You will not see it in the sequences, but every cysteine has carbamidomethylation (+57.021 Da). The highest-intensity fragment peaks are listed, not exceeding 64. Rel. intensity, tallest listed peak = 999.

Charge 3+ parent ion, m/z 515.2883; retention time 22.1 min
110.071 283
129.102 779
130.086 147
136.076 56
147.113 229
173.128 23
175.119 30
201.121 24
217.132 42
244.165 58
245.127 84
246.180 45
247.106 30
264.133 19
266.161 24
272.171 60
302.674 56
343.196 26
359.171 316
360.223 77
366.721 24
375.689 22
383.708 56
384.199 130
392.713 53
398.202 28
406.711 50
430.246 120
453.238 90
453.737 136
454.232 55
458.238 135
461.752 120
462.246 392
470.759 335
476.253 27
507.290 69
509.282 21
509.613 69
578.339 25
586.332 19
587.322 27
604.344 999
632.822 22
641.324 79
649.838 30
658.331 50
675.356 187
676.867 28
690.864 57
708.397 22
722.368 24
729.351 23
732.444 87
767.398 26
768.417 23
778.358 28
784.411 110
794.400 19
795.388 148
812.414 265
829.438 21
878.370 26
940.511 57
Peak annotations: y1 = 147.11, y2 = 246.18, y3 = 360.22, y4 = 507.29, y5 = 604.34, y5^2 = 302.67, y6 = 732.44, y6^2 = 366.72, y11^2 = 708.40, b5 = 675.36, b6 = 812.41, b6^2 = 406.71, b7 = 940.51, b7^2 = 470.76, b10^2 = 649.84, y1-H2O = 129.10, y1-NH3 = 130.09, y3-NH3 = 343.20, y5-NH3 = 587.32, b5-NH3 = 658.33, b6-H2O = 794.40, b6-NH3 = 795.39, b6-NH3^2 = 398.20, b7-H2O^2 = 461.75, b7-NH3^2 = 462.25, b10-NH3^2 = 641.32, b11-NH3^2 = 690.86, a2 = 264.13, prec-H2O^3 = 509.28, prec-NH3^3 = 509.61, internal PF-CO = 217.13, internal PF = 245.13, internal HK = 266.16, internal PFN = 359.17, internal PFNV = 458.24, immonium H = 110.07, immonium Y = 136.08
Proposed peptide: QYRLNHKPFNVK (firm)
Modifications: none; Formula: C71H110N22O17; Bonds covered: 8 of 11; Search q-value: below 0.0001; Organism: Nasonia vitripennis; Neutral mass: 1542.843 Da

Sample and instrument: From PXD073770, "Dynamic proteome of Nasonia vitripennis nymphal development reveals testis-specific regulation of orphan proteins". Sample: Nasonia vitripennis. Peptides were produced with trypsin as the protease. These spectra were measured on Q Exactive HF.